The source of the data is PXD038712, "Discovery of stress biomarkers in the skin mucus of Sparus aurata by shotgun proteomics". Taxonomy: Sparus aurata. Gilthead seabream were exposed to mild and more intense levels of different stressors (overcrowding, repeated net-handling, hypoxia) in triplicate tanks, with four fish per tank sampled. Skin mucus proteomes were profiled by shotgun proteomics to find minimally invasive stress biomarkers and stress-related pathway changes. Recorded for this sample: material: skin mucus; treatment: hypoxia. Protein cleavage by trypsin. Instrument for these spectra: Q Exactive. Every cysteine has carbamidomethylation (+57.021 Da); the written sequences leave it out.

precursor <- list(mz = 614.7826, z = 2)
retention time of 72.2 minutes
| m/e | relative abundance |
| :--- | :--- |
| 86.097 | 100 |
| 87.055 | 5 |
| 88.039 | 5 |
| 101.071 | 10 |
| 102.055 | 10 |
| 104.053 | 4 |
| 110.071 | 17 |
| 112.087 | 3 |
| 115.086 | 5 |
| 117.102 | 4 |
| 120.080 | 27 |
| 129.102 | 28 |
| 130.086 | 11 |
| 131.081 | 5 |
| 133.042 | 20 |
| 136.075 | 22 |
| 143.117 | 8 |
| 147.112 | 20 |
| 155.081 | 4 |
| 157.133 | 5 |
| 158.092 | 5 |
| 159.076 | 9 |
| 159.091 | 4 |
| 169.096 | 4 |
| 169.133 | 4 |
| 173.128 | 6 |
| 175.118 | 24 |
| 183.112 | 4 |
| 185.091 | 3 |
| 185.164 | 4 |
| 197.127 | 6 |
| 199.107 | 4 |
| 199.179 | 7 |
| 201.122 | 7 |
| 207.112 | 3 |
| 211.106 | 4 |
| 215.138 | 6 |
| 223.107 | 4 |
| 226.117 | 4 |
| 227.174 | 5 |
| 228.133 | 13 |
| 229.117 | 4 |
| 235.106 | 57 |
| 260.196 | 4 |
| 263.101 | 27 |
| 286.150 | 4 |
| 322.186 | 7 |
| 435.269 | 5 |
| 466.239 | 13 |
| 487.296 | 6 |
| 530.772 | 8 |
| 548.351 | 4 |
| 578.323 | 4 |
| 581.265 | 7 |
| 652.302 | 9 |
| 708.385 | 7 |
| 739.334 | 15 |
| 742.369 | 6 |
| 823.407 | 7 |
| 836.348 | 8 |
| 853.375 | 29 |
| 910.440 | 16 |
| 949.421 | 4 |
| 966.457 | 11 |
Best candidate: DFLNSADYQR (near certain, 99%)
Modified residues: none
Formula: C53H77N15O19
Error: -1.1 ppm
Share of listed intensity explained: 58%
Protein: mitogen-activated protein kinase kinase kinase (MAP3K6, A0A671XJC7)
Protein positions: 906-915
Organism: Sparus aurata
Labelled peaks: Imm-L/I (86.097), a2 (235.106), y7 (853.375), Imm-F (120.080), b2 (263.101), y1 (175.118), Imm-Y (136.075), y6 (739.334), y3 (466.239), internal-LN (228.133), y8 (966.457), Imm-Q (101.071), y5 (652.302), internal-SA (159.076), y7-17 (836.348), y4 (581.265), Imm-N (87.055), a1 (88.039), y1-17 (158.092), internal-SA-28 (131.081), y2-17 (286.150), Imm-R-17 (112.087)